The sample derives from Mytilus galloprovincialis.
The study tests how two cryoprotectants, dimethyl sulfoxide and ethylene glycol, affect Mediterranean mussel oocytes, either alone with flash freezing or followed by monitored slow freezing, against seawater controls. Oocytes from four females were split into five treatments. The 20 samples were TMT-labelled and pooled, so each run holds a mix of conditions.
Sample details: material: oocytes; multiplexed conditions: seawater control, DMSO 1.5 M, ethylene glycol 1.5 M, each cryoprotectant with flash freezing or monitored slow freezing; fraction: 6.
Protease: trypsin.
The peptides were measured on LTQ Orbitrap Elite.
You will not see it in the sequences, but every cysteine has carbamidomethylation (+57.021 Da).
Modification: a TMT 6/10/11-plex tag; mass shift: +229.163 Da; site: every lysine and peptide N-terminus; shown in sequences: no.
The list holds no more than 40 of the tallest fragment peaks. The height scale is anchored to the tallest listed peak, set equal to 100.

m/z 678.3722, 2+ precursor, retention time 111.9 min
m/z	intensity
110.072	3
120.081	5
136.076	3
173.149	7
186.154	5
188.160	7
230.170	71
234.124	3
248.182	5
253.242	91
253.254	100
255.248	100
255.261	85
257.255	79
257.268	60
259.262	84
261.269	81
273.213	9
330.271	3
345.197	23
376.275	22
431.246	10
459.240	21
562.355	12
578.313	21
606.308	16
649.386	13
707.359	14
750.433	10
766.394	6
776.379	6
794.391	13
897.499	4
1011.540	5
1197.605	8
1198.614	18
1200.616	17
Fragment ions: y1+ +K (376.275); y2+ +W (562.355); y3+ +S (649.386); y4+ +T (750.433); y5+ +F (897.499); y6+ +N (1011.540); b1+ +D (345.197); b2+ +N (459.240); b3+ +F (606.308); b4+ +T (707.359); b5+ +S (794.391); b5-H2O+ (776.379); a2+ (431.246); a3+ (578.313); a5+ (766.394); imm. F (120.081); tag ion (230.170)
Likeliest peptide: DNFTSWK - 0.99
Formula: C57[13C]8H96N12[15N]2O17; Precursor error: +0.8 ppm; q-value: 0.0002; Taxon: Mytilus galloprovincialis; Order taken from the database: none